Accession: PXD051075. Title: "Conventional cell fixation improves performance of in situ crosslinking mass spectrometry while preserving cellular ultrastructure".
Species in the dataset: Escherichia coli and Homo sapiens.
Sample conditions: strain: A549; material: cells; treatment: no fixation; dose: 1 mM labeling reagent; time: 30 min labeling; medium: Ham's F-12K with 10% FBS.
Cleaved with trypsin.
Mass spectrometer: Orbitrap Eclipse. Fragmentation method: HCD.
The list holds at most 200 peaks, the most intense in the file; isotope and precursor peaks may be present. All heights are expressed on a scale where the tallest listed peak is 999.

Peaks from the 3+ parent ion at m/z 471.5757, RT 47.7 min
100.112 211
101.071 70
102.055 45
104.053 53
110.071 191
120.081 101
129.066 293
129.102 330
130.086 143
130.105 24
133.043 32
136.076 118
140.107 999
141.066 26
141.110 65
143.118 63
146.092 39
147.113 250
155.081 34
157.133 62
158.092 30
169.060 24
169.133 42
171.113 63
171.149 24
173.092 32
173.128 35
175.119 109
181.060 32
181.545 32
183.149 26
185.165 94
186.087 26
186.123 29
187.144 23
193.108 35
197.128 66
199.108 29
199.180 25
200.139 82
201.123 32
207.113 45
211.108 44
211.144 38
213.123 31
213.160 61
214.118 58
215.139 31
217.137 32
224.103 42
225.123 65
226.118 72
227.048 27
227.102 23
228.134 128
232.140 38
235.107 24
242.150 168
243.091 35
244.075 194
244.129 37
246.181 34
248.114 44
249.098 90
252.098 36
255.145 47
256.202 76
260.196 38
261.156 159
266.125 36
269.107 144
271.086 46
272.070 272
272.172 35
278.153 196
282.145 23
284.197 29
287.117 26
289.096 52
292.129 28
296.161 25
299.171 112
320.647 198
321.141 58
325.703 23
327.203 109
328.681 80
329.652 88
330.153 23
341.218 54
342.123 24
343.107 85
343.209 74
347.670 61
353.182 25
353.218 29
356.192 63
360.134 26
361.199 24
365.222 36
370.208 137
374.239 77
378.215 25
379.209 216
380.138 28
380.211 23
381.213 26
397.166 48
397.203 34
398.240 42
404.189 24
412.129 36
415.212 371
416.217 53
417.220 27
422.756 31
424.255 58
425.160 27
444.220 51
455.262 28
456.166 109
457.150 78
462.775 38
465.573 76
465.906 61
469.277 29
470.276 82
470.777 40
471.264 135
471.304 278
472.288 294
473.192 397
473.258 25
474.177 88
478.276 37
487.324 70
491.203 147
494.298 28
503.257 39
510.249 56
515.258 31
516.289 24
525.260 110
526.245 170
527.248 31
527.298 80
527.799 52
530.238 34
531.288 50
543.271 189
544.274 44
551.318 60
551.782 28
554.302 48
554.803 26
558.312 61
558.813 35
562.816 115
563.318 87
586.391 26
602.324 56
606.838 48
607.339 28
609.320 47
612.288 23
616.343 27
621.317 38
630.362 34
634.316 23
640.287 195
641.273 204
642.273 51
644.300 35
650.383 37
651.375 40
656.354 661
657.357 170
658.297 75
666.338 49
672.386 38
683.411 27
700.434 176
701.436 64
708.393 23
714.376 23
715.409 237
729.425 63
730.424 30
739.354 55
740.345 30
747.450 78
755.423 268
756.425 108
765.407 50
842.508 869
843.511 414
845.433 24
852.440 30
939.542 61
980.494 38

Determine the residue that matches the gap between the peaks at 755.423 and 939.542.
The observed gap, 184.119, agrees with the residue mass of lysine (K) with propionylation, 184.121.

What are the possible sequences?
#1 QC[+57.0215]ANK[+56.0262]VLQHMK | very likely, 90%

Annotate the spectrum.
656.354 is y5 | 415.212 is y3 | 129.102 is y1-H2O | 272.070 is b2-NH3 | 755.423 is y6 | 147.113 is y1 | 379.209 is internal LQH | 641.273 is b5-NH3 | 320.647 is b5-H2O++ | 278.153 is y2 | 640.287 is b5-H2O | 110.071 is immonium H | 543.271 is y4 | 526.245 is y4-NH3 | 657.357 is y5 iso1 | 130.086 is y1-NH3 | 370.208 is internal ANK[+56.0262] | 562.816 is y9++ | 525.260 is y4-H2O | 456.166 is b4-H2O | 756.425 is y6 iso1 | 329.652 is b5++ | 474.177 is b4 | 563.318 is y9++ iso1 | 343.107 is b3-NH3 | 328.681 is y5++ | 527.298 is y8++ | 457.150 is b4-NH3 | 465.573 is p-H2O+++ | 658.297 is b5 | 101.071 is a1 | 939.542 is y7 | 465.906 is p-H2O+++ iso1 | 321.141 is b5-NH3++ | 510.249 is internal LQHM | 739.354 is b6-H2O | 341.218 is internal VLQ | 416.217 is y3 iso1 | 104.053 is immonium M | 289.096 is b2 | 527.799 is y8++ iso1 | 642.273 is b5-NH3 iso1 | 397.166 is internal QHM | 554.302 is y9-NH3++ | 271.086 is b2-H2O | 544.274 is y4 iso1 | 398.240 is internal NK[+56.0262]V | 980.494 is b8-H2O | 478.276 is internal VLQH | 397.203 is y3-H2O | 530.238 is internal C[+57.0215]ANK[+56.0262] | 133.043 is immonium C(cam) | 527.248 is y4-NH3 iso1 | 740.345 is b6-NH3 | 852.440 is b7-H2O | 469.277 is internal ANK[+56.0262]V | 417.220 is y3 iso2 | 360.134 is b3 | 554.803 is y9-NH3++ iso1 | 378.215 is y6++ | 130.105 is y1-H2O iso1 | 342.123 is b3-H2O | 634.316 is y10-NH3++ | 330.153 is b5++ iso1 | 380.211 is internal LQH iso1